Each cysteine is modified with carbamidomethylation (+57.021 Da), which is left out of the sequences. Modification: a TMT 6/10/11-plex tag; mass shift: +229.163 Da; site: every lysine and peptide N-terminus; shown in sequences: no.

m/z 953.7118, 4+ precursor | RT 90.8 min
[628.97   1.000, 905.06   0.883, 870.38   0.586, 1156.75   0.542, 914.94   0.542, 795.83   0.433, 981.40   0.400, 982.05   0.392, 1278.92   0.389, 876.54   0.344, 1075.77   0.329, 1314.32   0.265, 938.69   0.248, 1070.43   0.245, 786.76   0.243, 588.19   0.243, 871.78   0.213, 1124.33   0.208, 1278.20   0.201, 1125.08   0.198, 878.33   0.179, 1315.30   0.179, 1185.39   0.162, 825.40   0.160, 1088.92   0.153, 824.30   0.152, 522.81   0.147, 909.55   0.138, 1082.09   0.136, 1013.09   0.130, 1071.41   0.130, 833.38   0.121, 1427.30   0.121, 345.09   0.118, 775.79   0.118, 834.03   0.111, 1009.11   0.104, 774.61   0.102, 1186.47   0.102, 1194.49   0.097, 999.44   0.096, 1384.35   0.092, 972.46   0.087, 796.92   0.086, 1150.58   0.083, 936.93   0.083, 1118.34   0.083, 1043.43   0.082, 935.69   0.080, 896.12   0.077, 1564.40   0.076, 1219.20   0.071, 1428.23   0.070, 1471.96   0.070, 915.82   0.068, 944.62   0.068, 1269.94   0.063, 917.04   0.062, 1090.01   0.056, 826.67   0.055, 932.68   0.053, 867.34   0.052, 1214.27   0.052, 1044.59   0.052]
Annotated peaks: y3+ +IGR = 345.09 | y8+ = 870.38 | y9+ +E = 999.44 | y10+ +A = 1070.43 | y11+ +D = 1185.39 | y20++ = 1082.09 | y23++ +YET = 1278.92 | y25++ +PD = 1384.35 | y27+++ +VK = 1075.77 | b3+ +END = 588.19 | b5++ +VK = 522.81 | b7++ +PD = 628.97 | b10++ +YET = 825.40 | b12++ +PA = 909.55 | b14++ +AQ = 1009.11 | b15++ +C = 1088.92 | b17+++ +AH = 795.83 | b18+++ +L = 833.38 | b19++ +E = 1314.32 | b19+++ = 876.54 | b20+++ +D = 914.94 | b21+++ +A = 938.69 | b22++ +E = 1471.96 | b26+++ = 1118.34 | b27+++ +D = 1156.75 | b28+++ +I = 1194.49 | b22+++ or y9-H2O+ = 981.40 | y10+ isotope = 1071.41 | y11+ isotope = 1186.47
Best hit: ENDVKPDYETPAAQCAHLEDAEPQNADIGR
Estimated confidence: very high, 99%
Modified residues: only the fixed ones | Calculated monoisotopic mass: 3810.8161 Da | Mass error: +0.5 ppm | Matched intensity: 61% | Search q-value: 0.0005

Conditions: Species in the dataset: Homo sapiens and Mus musculus. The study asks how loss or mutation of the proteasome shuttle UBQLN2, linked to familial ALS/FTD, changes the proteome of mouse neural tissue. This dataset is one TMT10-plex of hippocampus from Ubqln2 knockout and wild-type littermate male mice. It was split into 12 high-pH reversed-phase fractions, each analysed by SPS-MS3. Recorded for this sample: material: hippocampus; tmt channels: Ubqln2 knockout and wild type littermates mixed; method: TMT10-plex SPS-MS3, Orbitrap Fusion; fraction: 4. The peptides result from digestion with trypsin. Fragmentation was carried out by CID. Expect fragment mass errors of up to 0.5 m/z.